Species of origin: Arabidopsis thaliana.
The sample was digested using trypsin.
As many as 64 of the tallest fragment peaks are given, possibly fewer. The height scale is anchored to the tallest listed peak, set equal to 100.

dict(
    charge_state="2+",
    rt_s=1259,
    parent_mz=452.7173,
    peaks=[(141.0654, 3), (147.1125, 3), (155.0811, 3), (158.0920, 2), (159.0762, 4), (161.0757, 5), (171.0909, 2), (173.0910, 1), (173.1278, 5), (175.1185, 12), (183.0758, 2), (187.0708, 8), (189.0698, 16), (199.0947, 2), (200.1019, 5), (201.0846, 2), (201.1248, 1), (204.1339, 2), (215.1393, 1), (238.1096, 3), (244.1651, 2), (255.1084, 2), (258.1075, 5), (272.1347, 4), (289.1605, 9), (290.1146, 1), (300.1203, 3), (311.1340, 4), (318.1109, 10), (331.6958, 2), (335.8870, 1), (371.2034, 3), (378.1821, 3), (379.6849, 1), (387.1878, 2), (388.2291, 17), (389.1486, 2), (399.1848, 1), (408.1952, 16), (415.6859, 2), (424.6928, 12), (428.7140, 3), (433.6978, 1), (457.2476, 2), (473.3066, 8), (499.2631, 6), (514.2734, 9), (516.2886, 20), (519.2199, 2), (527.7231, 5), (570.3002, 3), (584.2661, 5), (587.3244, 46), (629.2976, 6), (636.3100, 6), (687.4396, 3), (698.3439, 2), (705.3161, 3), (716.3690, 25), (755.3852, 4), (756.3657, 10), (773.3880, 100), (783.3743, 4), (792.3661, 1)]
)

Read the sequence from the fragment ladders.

The precursor appears at m/z 452.7173 with charge 2+; its neutral mass is 903.420 Da.

Series: y; read from: C-terminus; start: water plus a proton (19.018):
y1 175.1185: +156.1007 = R
y2 289.1605: +114.0420 = N
y3 388.2291: +99.0686 = V
y4 516.2886: +128.0595 = Q
y5 587.3244: +71.0358 = A
y6 716.3690: +129.0446 = E
y7 773.3880: +57.0190 = G
Delta (MH+ - last y): 131.04 = M

The b ladder begins at 1.007 (a proton) and is read from the N-terminus:
b2 189.0698: +188.0625 = maybe G + M, or S + T; order not shown
b3 318.1109: +129.0411 = E
b4 389.1486: +71.0377 = A

Peptide matched to the spectrum: MGEAQVNR, computed mass 903.423 Da.

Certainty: 99%
Annotation:
158.0920 → y1-NH3
159.0762 → int GE-CO
161.0757 → a2
173.0910 → int EA-CO
175.1185 → y1
183.0758 → int EA-H2O
187.0708 → int GE
189.0698 → b2
200.1019 → int AQ
201.0846 → int EA
258.1075 → int GEA
272.1347 → y2-NH3
289.1605 → y2
290.1146 → a3
318.1109 → b3
371.2034 → y3-NH3
388.2291 → y3
389.1486 → b4
499.2631 → y4-NH3
516.2886 → y4
570.3002 → y5-NH3
587.3244 → y5
716.3690 → y6
756.3657 → y7-NH3
773.3880 → y7